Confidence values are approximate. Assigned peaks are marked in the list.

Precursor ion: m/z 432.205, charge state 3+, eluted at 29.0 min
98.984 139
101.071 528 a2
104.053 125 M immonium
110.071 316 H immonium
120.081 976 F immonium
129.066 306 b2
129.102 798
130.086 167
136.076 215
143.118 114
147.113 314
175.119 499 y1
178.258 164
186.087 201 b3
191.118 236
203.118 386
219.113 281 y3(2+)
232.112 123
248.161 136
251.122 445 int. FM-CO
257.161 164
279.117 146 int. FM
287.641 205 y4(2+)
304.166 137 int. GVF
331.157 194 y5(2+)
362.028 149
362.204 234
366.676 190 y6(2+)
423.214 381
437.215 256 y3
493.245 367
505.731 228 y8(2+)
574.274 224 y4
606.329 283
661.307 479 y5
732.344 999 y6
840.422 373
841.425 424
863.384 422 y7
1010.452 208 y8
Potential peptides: {"GAGVFMASHFDR": "near certain"}
Modified residues: none
Monoisotopic mass: 1293.5924 Da
Backbone bonds with an ion: 9 of 11
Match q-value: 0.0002
Termini: one end was not made by the enzyme
Stretches of unproven order: G1-A2, F10-D11

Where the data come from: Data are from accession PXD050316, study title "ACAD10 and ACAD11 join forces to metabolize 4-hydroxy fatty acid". This one is from Homo sapiens. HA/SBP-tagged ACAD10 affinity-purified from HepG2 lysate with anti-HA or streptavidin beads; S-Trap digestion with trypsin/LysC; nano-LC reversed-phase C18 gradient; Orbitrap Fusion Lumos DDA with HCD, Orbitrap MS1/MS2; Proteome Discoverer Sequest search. Digestion: trypsin. Peptides were fragmented with HCD and the spectra were recorded on Orbitrap Fusion Lumos.